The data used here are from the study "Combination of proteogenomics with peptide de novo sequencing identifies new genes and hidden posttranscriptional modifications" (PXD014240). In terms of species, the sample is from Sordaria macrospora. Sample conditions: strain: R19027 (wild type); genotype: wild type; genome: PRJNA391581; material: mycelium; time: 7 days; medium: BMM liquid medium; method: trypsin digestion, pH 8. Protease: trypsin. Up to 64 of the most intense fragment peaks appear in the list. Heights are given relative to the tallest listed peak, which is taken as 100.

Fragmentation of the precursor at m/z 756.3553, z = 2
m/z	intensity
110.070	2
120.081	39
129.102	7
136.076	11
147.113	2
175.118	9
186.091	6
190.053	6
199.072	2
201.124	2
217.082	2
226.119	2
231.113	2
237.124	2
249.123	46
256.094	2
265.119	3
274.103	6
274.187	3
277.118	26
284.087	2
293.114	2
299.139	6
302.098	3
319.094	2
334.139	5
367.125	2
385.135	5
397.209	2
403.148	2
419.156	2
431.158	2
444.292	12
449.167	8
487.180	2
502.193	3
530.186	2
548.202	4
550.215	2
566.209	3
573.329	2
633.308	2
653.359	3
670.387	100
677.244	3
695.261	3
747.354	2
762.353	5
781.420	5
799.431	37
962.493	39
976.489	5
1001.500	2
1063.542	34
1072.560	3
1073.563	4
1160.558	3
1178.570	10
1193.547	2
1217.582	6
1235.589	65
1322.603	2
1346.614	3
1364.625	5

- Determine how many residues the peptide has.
  Residues: 13.

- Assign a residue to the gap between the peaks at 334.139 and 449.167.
  Observed 115.028, residue mass 115.027, matched to aspartate (D).

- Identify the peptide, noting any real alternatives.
  FEGDTYEPEGLVR
Reliability: 0.99

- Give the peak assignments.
  670.387 → y6
1235.589 → y11
249.123 → a2
120.081 → Imm-F
962.493 → y8
799.431 → y7
1063.542 → y9
277.118 → b2
444.292 → y4
136.076 → Imm-Y
1178.570 → y10
175.118 → y1
449.167 → b4
1217.582 → y11-H2O
274.103 → internal-GDT
334.139 → b3
781.420 → y7-H2O
1364.625 → y12
265.119 → internal-TY
302.098 → internal-EGD
274.187 → y2
1346.614 → y12-H2O
1160.558 → y10-H2O
695.261 → b6-H2O
653.359 → y6-NH3
550.215 → b5
293.114 → internal-YE
573.329 → y5
284.087 → internal-EGD-H2O
747.354 → precursor-H2O++
403.148 → internal-EGDT
431.158 → b4-H2O
256.094 → internal-GDT-H2O
397.209 → internal-PEGL
217.082 → internal-DT
199.072 → internal-DT-H2O
237.124 → internal-TY-CO

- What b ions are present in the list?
  b2, b3, b4 and b5.

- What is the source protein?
  Uncharacterized protein (SMACR_02582, A0A8S8ZU10), residues 141 to 153.